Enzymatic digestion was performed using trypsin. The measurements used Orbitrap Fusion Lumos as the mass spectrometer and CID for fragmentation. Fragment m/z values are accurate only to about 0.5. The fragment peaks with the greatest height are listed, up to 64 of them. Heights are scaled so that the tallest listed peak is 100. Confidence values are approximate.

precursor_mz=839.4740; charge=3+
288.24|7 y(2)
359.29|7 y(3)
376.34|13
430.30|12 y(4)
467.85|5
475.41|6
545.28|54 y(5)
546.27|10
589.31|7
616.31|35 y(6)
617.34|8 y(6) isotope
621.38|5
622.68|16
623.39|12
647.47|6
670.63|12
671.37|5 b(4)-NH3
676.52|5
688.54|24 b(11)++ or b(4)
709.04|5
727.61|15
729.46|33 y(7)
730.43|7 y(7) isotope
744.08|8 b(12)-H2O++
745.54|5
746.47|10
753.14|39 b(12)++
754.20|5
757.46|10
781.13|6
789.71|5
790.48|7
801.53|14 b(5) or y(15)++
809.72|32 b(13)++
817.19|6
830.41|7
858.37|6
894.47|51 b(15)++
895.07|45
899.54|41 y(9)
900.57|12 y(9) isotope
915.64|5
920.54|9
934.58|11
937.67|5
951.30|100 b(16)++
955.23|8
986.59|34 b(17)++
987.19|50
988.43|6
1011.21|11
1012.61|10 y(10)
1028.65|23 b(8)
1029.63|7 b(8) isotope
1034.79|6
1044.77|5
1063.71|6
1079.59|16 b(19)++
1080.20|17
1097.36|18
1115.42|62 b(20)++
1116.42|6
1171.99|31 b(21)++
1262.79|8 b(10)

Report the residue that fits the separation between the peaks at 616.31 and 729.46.
The spacing comes out at 113.15. That corresponds to leucine or isoleucine (L/I), residue mass 113.08.

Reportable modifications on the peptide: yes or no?
Yes; a TMT 6/10/11-plex tag on the N-terminus.

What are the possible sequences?
[+229.1629]-MVNNLGGLSFLELGIIADAAIR (confidence 0.99)

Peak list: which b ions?
b8, b10, b12, b13, b15, b16, b17, b19, b20 and b21.

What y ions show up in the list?
y2, y3, y4, y5, y6, y7, y9 and y10.